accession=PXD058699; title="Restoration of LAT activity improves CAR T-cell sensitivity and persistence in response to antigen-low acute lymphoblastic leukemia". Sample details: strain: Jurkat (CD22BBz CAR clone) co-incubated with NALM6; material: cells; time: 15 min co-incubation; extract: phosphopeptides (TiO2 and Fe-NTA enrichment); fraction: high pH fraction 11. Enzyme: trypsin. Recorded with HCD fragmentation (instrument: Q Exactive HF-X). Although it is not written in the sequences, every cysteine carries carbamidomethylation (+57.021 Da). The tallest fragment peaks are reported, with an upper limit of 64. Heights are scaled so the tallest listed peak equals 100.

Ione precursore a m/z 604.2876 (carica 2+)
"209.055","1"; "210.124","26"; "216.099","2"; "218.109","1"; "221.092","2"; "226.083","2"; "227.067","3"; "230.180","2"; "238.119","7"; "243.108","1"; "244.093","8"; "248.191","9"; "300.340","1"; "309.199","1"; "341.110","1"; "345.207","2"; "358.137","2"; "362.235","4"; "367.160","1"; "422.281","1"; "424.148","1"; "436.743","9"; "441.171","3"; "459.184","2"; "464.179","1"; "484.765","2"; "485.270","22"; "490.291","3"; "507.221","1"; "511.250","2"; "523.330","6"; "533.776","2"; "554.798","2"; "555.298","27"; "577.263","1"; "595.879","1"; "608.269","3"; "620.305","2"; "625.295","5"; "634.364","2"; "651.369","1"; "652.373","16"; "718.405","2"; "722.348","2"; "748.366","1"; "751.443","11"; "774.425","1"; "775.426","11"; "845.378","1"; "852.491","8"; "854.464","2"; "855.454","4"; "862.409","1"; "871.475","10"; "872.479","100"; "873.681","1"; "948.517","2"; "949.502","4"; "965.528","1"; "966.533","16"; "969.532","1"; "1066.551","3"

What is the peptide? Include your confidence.
AS(+79.97)PPGDLQNPK(+4.03)
Match confidence: 99%

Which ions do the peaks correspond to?
230.180 -> y2-H2O+; 238.119 -> b3-H3PO4+; 243.108 -> internal QN; 248.191 -> y2+; 345.207 -> y3-NH3+; 362.235 -> y3+; 367.160 -> internal PPGD; 436.743 -> y8++; 485.270 -> y9++; 490.291 -> y4+; 507.221 -> b6-H3PO4+; 511.250 -> internal PGDLQ; 555.298 -> precursor-H3PO4++; 620.305 -> b7-H3PO4+; 625.295 -> internal PGDLQN; 718.405 -> y6+; 748.366 -> b8-H3PO4+; 775.426 -> y7+; 854.464 -> y8-H2O+; 855.454 -> y8-NH3+; 862.409 -> b9-H3PO4+; 872.479 -> y8+; 969.532 -> y9+

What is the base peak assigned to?
At m/z 872.479: y8+, corresponding to the last 8 residues (PGDLQNPK), charge 1+.

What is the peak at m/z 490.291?
You are looking at y4+ at m/z 490.291, which corresponds to the last 4 residues (QNPK), charge 1+.